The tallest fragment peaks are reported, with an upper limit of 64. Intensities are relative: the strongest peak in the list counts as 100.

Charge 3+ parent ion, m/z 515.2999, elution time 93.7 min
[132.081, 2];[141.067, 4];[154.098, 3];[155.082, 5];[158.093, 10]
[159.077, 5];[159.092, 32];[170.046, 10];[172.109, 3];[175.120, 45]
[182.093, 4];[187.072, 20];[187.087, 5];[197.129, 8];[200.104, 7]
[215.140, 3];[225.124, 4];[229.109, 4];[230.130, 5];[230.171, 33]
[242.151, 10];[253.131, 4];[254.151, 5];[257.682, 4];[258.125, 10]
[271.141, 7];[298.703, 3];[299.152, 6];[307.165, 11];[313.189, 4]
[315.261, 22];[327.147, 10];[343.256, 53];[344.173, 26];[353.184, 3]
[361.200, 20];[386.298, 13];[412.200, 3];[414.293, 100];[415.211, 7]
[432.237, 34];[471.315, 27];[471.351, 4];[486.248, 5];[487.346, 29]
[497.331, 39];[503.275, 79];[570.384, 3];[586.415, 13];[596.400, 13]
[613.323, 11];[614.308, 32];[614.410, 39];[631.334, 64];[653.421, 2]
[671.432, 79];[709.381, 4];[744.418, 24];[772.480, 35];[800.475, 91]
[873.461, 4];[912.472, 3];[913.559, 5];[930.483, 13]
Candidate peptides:
1) [TMT6plex]-LATVGELQAAWR (0.99)
Mods: a TMT 6/10/11-plex tag on the N-terminus
Formula: C67[13C]4H115N18[15N]O19
Precursor error: +3.7 ppm
Matched intensity: 87%
Backbone bonds with an ion: 10 of 11
Taxon: Mus musculus
Precursor neutral mass: 1542.878 Da
Order not shown by the fragments: T3-V4
Annotated peaks: 414.293 -> b2, 800.475 -> b6, 671.432 -> b5, 503.275 -> y4, 631.334 -> y5, 343.256 -> b1, 175.120 -> y1, 497.331 -> b3-H2O, 614.410 -> b4, 772.480 -> a6, 432.237 -> y3, 230.171 -> tag ion, 614.308 -> y5-NH3, 159.092 -> imm(W), 487.346 -> a3, 344.173 -> y2-NH3, 744.418 -> y6, 315.261 -> a1, 187.072 -> GE internal, 361.200 -> y2, 596.400 -> b4-H2O, 930.483 -> y8, 586.415 -> a4, 386.298 -> a2, 242.151 -> LQ internal, 158.093 -> y1-NH3, 258.125 -> AW internal, 415.211 -> y3-NH3, 271.141 -> QAA internal, 200.104 -> QA internal, 230.130 -> AW-CO internal, 913.559 -> b7, 159.077 -> GE-CO internal, 486.248 -> y4-NH3, 873.461 -> y7, 313.189 -> LQA internal, 912.472 -> y8-H2O, 172.109 -> QA-CO internal, 653.421 -> b5-H2O

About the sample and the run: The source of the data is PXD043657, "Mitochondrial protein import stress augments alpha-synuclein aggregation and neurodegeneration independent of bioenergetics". The sample originates from Mus musculus. Mouse model of Parkinson disease expressing A53T alpha-synuclein was compared with the same model carrying a mild mitochondrial protein import clogger (Ant1 mutant). Detergent-insoluble fractions of spinal cord were analysed by TMT proteomics to find co-aggregating mitochondrial proteins. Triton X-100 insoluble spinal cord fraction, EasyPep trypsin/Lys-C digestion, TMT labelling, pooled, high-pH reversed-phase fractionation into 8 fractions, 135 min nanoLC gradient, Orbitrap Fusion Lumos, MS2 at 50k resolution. Experimental condition: material: spinal cord, Triton X-100 insoluble fraction; extract: 0.5% Triton X-100 insoluble fraction. Proteins were proteolysed with trypsin. The mass spectrometer was Orbitrap Fusion Lumos.